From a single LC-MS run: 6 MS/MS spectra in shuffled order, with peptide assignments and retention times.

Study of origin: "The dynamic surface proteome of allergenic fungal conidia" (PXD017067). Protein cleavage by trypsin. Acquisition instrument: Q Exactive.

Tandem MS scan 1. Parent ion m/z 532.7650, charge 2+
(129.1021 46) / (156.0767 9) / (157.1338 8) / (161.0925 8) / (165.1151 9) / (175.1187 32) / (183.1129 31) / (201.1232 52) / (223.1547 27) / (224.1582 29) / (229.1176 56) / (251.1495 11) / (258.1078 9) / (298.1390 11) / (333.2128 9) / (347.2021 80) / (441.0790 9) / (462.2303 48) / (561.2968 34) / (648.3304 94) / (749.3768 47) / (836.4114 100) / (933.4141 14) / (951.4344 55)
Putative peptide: LDSTSVDTAR
Confidence: firm
Other contenders: none in contention
Peaks accounted for:
  175.1187 y1
  201.1232 a2
  229.1176 b2
  298.1390 b3-H2O
  347.2021 y3
  462.2303 y4
  561.2968 y5
  648.3304 y6
  749.3768 y7
  836.4114 y8
  951.4344 y9
Recorded at 16.1 min

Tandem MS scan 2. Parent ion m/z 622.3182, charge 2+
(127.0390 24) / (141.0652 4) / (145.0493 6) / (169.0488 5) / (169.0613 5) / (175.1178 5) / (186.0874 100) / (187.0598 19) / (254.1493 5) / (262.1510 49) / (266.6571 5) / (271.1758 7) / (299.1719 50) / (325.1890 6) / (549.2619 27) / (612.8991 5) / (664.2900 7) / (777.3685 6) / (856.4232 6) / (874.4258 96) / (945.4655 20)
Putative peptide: ANLAPLDTADSR
Confidence: firm
Other contenders: none in contention
Peaks accounted for:
  169.0613 b2-NH3
  175.1178 y1
  186.0874 b2
  262.1510 y2
  271.1758 a3
  299.1719 b3
  549.2619 y5
  664.2900 y6
  777.3685 y7
  856.4232 y8-H2O
  874.4258 y8
  945.4655 y9
Recorded at 26.5 min

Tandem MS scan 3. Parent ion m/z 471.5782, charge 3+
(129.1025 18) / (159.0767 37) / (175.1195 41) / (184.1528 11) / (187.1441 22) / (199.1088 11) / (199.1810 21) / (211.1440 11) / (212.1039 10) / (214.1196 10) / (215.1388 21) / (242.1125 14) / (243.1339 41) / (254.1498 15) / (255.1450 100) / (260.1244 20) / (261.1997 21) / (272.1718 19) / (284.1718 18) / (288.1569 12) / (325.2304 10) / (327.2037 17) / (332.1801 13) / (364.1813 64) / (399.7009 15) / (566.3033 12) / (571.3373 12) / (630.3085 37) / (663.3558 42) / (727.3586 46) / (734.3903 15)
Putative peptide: TGTLIEAPAQM(ox)HK
Confidence: firm
Other contenders: none in contention
Peaks accounted for:
  129.1025 y1-H2O
  159.0767 b2
  242.1125 b3-H2O
  260.1244 b3
  284.1718 y2
  332.1801 y6-CH4SO 2+
  364.1813 y6 2+
  399.7009 y7 2+
  566.3033 y5-CH4SO
  630.3085 y5
  663.3558 y6-CH4SO
  727.3586 y6
  734.3903 y7-CH4SO
Recorded at 18.6 min

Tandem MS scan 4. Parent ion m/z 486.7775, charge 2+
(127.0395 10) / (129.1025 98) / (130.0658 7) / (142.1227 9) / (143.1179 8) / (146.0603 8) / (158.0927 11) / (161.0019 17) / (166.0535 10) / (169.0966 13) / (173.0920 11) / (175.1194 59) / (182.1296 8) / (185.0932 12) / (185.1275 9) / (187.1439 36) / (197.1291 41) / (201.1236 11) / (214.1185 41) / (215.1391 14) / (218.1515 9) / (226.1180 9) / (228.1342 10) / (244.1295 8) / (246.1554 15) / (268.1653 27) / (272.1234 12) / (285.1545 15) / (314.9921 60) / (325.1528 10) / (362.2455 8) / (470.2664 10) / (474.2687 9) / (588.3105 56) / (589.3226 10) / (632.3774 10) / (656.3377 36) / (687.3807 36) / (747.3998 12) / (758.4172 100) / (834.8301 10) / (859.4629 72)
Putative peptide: ITAVNVEAR
Confidence: firm
Other contenders: none in contention
Peaks accounted for:
  158.0927 y1-NH3
  173.0920 int(TA)
  175.1194 y1
  187.1439 a2
  197.1291 b2-H2O
  214.1185 int(VN)
  215.1391 b2
  246.1554 y2
  268.1653 b3-H2O
  285.1545 int(AVN)
  474.2687 y4
  588.3105 y5
  687.3807 y6
  758.4172 y7
  859.4629 y8
Recorded at 20.3 min

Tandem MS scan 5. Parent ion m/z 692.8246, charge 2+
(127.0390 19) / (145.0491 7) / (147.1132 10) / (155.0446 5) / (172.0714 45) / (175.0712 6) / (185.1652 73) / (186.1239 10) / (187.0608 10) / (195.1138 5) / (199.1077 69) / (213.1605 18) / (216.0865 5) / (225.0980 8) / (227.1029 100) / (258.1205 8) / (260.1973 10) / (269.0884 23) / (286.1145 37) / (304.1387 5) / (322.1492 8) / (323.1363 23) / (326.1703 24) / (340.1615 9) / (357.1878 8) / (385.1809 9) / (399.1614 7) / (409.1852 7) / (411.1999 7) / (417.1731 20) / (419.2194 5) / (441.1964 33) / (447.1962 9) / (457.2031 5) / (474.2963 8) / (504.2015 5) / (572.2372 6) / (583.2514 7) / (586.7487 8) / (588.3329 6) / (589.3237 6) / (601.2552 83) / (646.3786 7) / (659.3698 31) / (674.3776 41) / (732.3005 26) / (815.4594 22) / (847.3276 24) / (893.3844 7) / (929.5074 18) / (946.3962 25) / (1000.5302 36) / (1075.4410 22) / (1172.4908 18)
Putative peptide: VIPEVDMPSHSSS
Confidence: firm
Other contenders: none in contention
Peaks accounted for:
  175.0712 y2-H2O
  185.1652 a2
  213.1605 b2
  304.1387 int(PSH-H2O)
  322.1492 int(PSH)
  326.1703 int(PEV)
  399.1614 y4-H2O
  409.1852 int(PSHS)
  417.1731 y4
  441.1964 int(PEVD)
  504.2015 y5
  572.2372 int(PEVDM)
  583.2514 y6-H2O
  586.7487 y11 2+
  601.2552 y6
  732.3005 y7
  847.3276 y8
  946.3962 y9
  1075.4410 y10
  1172.4908 y11
Recorded at 30.4 min

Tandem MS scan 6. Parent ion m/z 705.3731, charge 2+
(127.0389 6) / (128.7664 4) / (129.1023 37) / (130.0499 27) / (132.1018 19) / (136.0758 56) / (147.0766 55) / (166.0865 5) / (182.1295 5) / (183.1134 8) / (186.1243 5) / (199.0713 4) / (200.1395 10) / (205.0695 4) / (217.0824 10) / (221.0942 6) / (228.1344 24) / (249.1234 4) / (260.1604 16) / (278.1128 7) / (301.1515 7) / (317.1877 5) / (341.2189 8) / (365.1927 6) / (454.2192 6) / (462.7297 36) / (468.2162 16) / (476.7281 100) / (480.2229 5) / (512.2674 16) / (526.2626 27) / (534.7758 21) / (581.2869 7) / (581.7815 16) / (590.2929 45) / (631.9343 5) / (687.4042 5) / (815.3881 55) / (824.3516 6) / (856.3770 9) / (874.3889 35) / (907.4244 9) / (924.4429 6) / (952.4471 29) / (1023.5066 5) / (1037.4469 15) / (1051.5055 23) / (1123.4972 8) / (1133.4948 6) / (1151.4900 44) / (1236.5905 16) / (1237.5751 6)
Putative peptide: KGDATNLDHVQVL
Confidence: firm
Other contenders: none in contention
Peaks accounted for:
  132.1018 y1
  186.1243 b2
  301.1515 b3
  341.2189 y3-H2O
  365.1927 int(HVQ)
  468.2162 b9-NH3 2+
  476.7281 b9 2+
  480.2229 int(NLDH)
  526.2626 b10 2+
  581.2869 b11-H2O 2+
  581.7815 b11-NH3 2+
  590.2929 b11 2+
  815.3881 b8
  952.4471 b9
  1051.5055 b10
Recorded at 29.2 min